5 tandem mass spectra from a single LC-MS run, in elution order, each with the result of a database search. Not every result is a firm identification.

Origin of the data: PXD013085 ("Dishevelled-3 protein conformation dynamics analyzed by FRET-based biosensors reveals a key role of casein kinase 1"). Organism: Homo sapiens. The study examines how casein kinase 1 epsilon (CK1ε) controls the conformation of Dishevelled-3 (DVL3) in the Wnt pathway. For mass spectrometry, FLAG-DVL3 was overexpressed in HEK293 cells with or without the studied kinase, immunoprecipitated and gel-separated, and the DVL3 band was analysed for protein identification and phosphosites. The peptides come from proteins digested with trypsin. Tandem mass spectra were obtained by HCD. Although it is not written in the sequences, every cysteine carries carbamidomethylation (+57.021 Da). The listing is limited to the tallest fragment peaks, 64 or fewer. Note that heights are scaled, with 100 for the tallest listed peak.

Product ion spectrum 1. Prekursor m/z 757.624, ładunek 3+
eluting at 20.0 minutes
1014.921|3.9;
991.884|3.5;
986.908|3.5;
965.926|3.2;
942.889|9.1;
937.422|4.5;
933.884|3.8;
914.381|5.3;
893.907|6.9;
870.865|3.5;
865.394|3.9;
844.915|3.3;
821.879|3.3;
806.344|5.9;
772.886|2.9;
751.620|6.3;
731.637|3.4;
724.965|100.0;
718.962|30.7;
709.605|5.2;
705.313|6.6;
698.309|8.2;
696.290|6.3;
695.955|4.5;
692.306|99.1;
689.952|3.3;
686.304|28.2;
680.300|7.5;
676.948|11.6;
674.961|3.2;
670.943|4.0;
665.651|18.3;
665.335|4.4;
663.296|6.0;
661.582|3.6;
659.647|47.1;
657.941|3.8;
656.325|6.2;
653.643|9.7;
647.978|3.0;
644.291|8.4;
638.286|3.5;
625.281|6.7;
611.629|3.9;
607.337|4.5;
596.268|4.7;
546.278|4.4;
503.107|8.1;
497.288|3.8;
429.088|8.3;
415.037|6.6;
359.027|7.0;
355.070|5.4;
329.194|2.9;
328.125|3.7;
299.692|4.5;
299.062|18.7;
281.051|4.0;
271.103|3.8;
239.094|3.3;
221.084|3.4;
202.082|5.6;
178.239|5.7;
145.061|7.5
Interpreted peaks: [(145.061, "b2"), (202.082, "b3"), (271.103, "b4-H2O"), (299.692, "y5++"), (328.125, "b5-H2O"), (329.194, "y3"), (546.278, "y9-H3PO4++"), (705.313, "y11-H3PO4++"), (709.605, "y18+++"), (724.965, "prec-H3PO4+++"), (751.620, "prec-H2O+++"), (806.344, "y13-H3PO4++"), (870.865, "y14-H3PO4++"), (942.889, "y16-H3PO4++"), (991.884, "y16++"), (1014.921, "y18-H3PO4++")]
Top hit: SGGSGSESDHT(ph)TRS(ph)S(ph)LRGPR - 20%; or SGGSGSESDHT(ph)T(ph)RSS(ph)LRGPR - 20%; or SGGSGSESDHT(ph)T(ph)RS(ph)SLRGPR - 10%; or SGGSGSES(ph)DHTTRS(ph)S(ph)LRGPR - 10%
The site of the modification is ambiguous.

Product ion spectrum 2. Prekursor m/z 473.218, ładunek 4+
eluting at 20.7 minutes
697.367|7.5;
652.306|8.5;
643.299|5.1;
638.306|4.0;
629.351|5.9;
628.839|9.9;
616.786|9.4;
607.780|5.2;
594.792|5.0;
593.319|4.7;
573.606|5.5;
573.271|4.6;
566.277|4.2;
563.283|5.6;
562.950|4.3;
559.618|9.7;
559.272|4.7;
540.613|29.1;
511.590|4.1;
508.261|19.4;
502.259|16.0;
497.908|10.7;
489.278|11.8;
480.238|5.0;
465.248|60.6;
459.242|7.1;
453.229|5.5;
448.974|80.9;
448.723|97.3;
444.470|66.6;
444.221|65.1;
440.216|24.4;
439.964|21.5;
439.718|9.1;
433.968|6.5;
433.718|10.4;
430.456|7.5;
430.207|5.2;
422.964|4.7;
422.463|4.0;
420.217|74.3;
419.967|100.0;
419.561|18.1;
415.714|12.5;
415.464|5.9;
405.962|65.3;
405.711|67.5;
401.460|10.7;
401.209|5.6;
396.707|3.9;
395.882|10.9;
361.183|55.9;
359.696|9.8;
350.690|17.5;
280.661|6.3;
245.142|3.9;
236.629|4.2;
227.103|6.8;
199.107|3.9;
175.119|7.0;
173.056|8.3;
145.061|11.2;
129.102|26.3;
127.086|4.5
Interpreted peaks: [(145.061, "a2"), (173.056, "b2"), (175.119, "y1"), (236.629, "y4-NH3++"), (245.142, "y4++"), (280.661, "y5++"), (350.690, "y7-H2O++"), (359.696, "y7++"), (361.183, "y3"), (430.207, "y15++++"), (430.456, "y15++++ 13C"), (448.723, "prec-H3PO4++++"), (448.974, "prec-H3PO4++++ 13C"), (480.238, "b9-H3PO4++"), (489.278, "y4"), (497.908, "y13+++"), (573.271, "y15+++"), (573.606, "y15+++ 13C"), (593.319, "y11-H3PO4++"), (616.786, "b12-H3PO4++"), (628.839, "y12-H3PO4++"), (652.306, "b13-H3PO4++"), (697.367, "y13-H3PO4++")]
Top hit: DGPEHAT(ph)RLN(deam)GTAKGER - 45%

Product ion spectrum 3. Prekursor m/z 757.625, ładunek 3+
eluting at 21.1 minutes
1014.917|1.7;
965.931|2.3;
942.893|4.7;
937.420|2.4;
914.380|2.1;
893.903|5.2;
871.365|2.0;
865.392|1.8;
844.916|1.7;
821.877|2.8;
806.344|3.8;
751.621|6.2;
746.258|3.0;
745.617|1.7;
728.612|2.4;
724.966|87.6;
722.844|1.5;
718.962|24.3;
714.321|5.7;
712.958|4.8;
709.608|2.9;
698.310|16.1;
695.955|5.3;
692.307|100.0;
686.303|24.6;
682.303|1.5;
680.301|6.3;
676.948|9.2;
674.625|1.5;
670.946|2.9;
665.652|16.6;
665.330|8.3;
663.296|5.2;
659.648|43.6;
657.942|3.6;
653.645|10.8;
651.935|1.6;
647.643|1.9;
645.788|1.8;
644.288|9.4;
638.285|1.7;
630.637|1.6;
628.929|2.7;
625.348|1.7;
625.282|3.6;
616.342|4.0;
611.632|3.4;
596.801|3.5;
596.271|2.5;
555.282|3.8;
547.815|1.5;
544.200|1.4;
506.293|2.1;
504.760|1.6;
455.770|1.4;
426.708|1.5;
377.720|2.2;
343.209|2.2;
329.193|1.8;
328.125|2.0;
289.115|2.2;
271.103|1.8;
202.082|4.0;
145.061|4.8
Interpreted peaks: [(145.061, "b2"), (202.082, "b3"), (271.103, "b4-H2O"), (289.115, "b4"), (328.125, "b5-H2O"), (329.193, "y3"), (343.209, "y6++"), (377.720, "y7-H3PO4++"), (426.708, "y7++"), (455.770, "y8-H3PO4++"), (504.760, "y8++"), (506.293, "y9-H3PO4++"), (544.200, "b7-H2O"), (555.282, "y9++"), (596.801, "y10-H3PO4++"), (645.788, "y10++"), (665.330, "y11-H3PO4++"), (709.608, "y18+++"), (714.321, "y11++"), (722.844, "y12-H3PO4++"), (724.966, "prec-H3PO4+++"), (728.612, "y19+++"), (746.258, "b9-H3PO4"), (751.621, "prec-H2O+++"), (806.344, "y13-H3PO4++"), (914.380, "y15-H3PO4++"), (942.893, "y16-H3PO4++"), (1014.917, "y18-H3PO4++")]
Top hit: SGGSGSES(ph)DHT(ph)TRS(ph)SLRGPR - 65%; or SGGSGSES(ph)DHT(ph)TRSS(ph)LRGPR - 15%; or SGGSGS(ph)ESDHT(ph)TRS(ph)SLRGPR - 10%
The site of the modification is ambiguous.
Species: Homo sapiens

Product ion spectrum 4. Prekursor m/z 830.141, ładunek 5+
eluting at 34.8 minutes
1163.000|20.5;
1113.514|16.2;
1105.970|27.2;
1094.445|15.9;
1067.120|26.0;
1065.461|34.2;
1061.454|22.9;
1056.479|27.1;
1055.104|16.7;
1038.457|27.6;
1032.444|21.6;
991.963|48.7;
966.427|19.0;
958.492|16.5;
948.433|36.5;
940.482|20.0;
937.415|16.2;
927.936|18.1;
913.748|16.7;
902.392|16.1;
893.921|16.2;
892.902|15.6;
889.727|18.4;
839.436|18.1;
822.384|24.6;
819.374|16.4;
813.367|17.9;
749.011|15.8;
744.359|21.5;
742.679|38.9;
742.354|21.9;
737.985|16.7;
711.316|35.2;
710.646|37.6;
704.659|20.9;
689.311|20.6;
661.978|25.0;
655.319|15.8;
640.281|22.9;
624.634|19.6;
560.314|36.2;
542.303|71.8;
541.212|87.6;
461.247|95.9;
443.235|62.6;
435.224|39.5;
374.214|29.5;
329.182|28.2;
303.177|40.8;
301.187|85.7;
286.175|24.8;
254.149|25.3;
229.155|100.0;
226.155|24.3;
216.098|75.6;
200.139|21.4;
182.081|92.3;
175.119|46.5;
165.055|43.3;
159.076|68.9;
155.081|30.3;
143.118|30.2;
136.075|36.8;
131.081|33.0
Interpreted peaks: [(131.081, "a2"), (159.076, "b2"), (175.119, "y1"), (216.098, "b3"), (301.187, "a4"), (303.177, "y2"), (329.182, "b4"), (374.214, "y3"), (443.235, "y4-H3PO4"), (541.212, "y4"), (542.303, "y5-H3PO4"), (640.281, "y5"), (655.319, "b13++"), (744.359, "b8"), (822.384, "y7-H3PO4"), (927.936, "b20-H3PO4++"), (937.415, "y8-H3PO4"), (991.963, "b21-H3PO4++"), (1032.444, "b21-NH3++"), (1038.457, "y9-H3PO4"), (1056.479, "b22-H3PO4++"), (1113.514, "b23-H3PO4++")]
Top hit: TGGIGDSRPPSFHPHAGGGS(ph)QENLDNDTETDS(ph)LVS(ph)AQR - 60%; or TGGIGDSRPPS(ph)FHPHAGGGSQENLDNDTETDS(ph)LVS(ph)AQR - 20%
The site of the modification is ambiguous.

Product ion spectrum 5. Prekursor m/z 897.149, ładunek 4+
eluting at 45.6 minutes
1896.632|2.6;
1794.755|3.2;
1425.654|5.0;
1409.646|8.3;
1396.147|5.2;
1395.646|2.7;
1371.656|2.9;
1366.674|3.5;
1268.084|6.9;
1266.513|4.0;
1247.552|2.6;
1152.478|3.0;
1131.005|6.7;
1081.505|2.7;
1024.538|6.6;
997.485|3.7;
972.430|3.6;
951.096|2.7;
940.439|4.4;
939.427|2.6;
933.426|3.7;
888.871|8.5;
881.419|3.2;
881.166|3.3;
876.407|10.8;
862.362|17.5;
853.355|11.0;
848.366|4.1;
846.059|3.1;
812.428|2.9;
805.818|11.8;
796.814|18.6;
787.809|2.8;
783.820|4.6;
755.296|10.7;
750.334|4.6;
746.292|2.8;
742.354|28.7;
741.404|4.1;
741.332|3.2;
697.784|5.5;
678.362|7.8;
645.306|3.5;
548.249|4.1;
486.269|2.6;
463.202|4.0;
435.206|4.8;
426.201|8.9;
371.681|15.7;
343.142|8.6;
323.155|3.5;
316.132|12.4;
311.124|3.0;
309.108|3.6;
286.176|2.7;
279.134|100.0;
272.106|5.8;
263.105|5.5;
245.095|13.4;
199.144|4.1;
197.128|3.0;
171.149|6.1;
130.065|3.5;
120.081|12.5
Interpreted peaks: [(120.081, "imm F"), (171.149, "a2"), (199.144, "b2"), (286.176, "b3"), (323.155, "y5++"), (371.681, "y6++"), (548.249, "y4"), (645.306, "y5"), (742.354, "y6"), (853.355, "y22+++")]
Top hit: VVSWLVSAEGSHPDPAPFCADN(deam)PS(ph)ELPPPM(ox)ER - 25%; or VVSWLVS(ph)AEGSHPDPAPFCADNPSELPPPM(ox)ER picked at isotope +1 - 10%; or VVSWLVSAEGS(ph)HPDPAPFCADNPSELPPPM(ox)ER picked at isotope +1 - 10%; or VVSWLVSAEGSHPDPAPFCADNPS(ph)ELPPPM(ox)ER picked at isotope +1 - 5%